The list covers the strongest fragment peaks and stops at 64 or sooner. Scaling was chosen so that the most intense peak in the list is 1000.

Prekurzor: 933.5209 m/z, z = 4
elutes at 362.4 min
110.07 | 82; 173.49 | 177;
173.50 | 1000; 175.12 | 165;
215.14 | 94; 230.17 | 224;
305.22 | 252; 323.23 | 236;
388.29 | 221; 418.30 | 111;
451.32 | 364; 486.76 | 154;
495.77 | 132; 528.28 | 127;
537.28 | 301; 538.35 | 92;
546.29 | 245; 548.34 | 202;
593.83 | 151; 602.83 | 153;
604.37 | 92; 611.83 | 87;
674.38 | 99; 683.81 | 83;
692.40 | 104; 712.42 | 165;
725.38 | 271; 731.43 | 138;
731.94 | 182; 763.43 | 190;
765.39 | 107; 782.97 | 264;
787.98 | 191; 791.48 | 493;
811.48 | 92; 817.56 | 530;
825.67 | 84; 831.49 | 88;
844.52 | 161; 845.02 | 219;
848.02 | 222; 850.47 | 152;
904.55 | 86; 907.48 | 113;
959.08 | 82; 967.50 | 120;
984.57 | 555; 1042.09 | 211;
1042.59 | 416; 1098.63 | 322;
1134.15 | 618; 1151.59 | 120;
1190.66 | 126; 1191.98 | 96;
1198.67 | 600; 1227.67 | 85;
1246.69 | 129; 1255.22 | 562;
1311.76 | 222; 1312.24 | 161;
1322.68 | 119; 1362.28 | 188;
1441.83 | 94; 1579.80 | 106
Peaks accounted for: 175.12 y1; 817.56 y4; 791.48 y11 2+; 848.02 y12 2+; 904.55 y13 2+; 984.57 y14 2+; 1042.09 y15 2+; 1098.63 y16 2+; 1134.15 y17 2+; 1198.67 y18 2+; 1255.22 y19 2+; 1311.76 y20 2+; 1362.28 y21 2+; 548.34 b2; 692.40 b4; 763.43 b5; 850.47 b6; 907.48 b7; 611.83 b10 2+; 782.97 y11-NH3 2+; 1246.69 y19-NH3 2+; 674.38 b4-H2O; 495.77 b8-H2O 2+; 546.29 b9-H2O 2+; 602.83 b10-H2O 2+; 215.14 internal TL; 305.22 intact tag; 1042.59 y15 2+ isotope
Top hit: K(tmtpro)DGSASGTTLLEALDC(cam)ILPPTRPTDK(tmtpro)PLR (secure)
Modified residues: a TMTpro tag on K1, carbamidomethylation on C16 and a TMTpro tag on K26
Molecular formula: C150[13C]14H278N40[15N]4O51S
Calculated monoisotopic mass: 3730.0584 Da
Error: -1.1 ppm
Bond coverage: 18 of 28
Species: Mus musculus
Measured neutral mass: 3730.054 Da
Stretches of unproven order: K1-D2, G3-S4, P19-D25, K26-L28

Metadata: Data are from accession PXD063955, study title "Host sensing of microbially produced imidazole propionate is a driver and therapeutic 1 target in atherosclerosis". Source species: Mus musculus. The digest was prepared with trypsin. Spectra from Orbitrap Fusion, fragmentation method HCD.